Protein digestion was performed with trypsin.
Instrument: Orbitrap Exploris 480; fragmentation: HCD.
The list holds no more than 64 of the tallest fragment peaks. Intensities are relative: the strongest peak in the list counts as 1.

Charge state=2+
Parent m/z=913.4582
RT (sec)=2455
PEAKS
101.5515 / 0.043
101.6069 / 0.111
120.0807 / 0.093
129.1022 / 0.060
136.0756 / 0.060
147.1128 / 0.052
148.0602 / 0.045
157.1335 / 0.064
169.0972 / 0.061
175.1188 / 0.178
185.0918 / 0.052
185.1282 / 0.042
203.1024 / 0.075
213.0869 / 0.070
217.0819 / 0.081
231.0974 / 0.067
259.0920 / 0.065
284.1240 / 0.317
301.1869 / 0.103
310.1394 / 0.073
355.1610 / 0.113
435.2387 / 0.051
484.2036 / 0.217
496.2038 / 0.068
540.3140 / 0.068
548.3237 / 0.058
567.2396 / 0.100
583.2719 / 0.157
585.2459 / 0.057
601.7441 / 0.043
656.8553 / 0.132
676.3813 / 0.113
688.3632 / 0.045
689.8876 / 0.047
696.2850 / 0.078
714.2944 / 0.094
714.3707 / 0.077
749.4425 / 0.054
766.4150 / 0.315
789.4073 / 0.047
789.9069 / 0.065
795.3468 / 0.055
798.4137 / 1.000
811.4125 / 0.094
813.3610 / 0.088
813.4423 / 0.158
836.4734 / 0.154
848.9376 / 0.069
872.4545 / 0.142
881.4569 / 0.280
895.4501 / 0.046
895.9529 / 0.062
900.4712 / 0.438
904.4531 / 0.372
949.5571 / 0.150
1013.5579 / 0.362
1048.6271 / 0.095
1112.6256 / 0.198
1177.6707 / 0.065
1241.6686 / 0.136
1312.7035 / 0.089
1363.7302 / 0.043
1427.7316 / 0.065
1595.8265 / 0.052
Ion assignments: 175.12 y1 +R, 435.24 y3 +M[Oxidation]L, 548.32 y4 +L, 676.38 y5 +Q, 813.44 y6 +H, 900.47 y7 +S, 1013.56 y8 +I, 1112.63 y9 +V, 1241.67 y10 +E, 1312.70 y11 +A, 656.86 y11^2, 1427.73 y12 +D, 714.37 y12^2, 1595.83 y14 +PA, 798.41 y14^2, 848.94 y15^2 +T, 231.10 b2 +ET, 585.25 b6, 714.29 b7 +E, 813.36 b8 +V, 749.44 y6-64, 836.47 y7-64, 949.56 y8-64, 1048.63 y9-64, 1177.67 y10-64, 1363.73 y12-64, 766.42 y14-64^2, 789.41 y14-18^2, 789.91 y14-17^2, 213.09 b2-18, 310.14 b3-18, 496.20 b5-18, 567.24 b6-18, 696.29 b7-18, 795.35 b8-18, 203.10 a2, 881.46 precursor-64^2, 904.45 precursor-18^2, 169.10 internal PA, 284.12 internal PAD, 355.16 internal PADA, 484.20 internal PADAE, 583.27 internal PADAEV
Potential peptides:
  ETPADAEVISHQLM[Oxidation]LR (99%)
Mass error: -1.2 ppm
Share of listed intensity explained: 82%
Bonds covered: 13 of 15
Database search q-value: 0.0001
Stretches of unproven order: P3-A4, M14-L15